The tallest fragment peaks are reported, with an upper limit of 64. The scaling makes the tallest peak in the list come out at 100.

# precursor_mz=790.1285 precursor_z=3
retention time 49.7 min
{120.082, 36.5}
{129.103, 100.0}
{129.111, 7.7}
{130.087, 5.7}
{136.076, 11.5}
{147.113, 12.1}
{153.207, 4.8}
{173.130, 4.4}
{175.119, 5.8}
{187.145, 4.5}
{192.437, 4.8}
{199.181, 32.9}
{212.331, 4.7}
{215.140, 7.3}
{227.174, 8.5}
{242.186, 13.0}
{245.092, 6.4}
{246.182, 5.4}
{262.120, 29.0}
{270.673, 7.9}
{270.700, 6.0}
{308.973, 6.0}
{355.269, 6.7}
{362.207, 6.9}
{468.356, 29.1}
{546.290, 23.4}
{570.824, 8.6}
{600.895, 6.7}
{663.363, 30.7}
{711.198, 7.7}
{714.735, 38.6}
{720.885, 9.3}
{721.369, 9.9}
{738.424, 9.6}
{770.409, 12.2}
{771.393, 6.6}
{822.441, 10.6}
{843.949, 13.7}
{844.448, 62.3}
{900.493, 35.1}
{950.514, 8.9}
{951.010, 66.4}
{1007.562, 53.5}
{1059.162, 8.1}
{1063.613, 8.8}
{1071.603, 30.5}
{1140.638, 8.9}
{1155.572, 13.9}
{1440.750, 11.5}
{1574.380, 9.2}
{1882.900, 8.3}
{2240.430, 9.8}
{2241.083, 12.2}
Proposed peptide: ILKLTLFVN(deam)GQPRPLESSQVK (high, 98%)
Mods: deamidation on N9 | Theoretical neutral mass: 2367.3526 Da | Matched intensity: 65% | Bond coverage: 11 of 20 | Source protein: Protein TFG (TFG, Q92734) | Organism: Homo sapiens | Precursor neutral mass: 2367.364 Da | Residues whose order the peaks leave open: G10-Q11, P12-Q19
Fragment annotation:
120.082 → imm. F
129.103 → y(1)-H2O+
130.087 → y(1)-NH3+
147.113 → y(1)+
187.145 → LT-CO internal
199.181 → a(2)+
215.140 → LT internal
227.174 → b(2)+
242.186 → LK internal
246.182 → y(2)+
355.269 → b(3)+
362.207 → TLF internal
468.356 → b(4)+
570.824 → y(10)++
663.363 → y(12)++
714.735 → y(19)+++
720.885 → y(13)++
770.409 → y(14)++
843.949 → y(15)++
900.493 → y(16)++
951.010 → y(17)++
1007.562 → y(18)++
1071.603 → y(19)++
1140.638 → y(10)+
1440.750 → y(13)+

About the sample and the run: The sample analysed here came from Homo sapiens. Digestion enzyme: trypsin. Note that fragmentation was by HCD.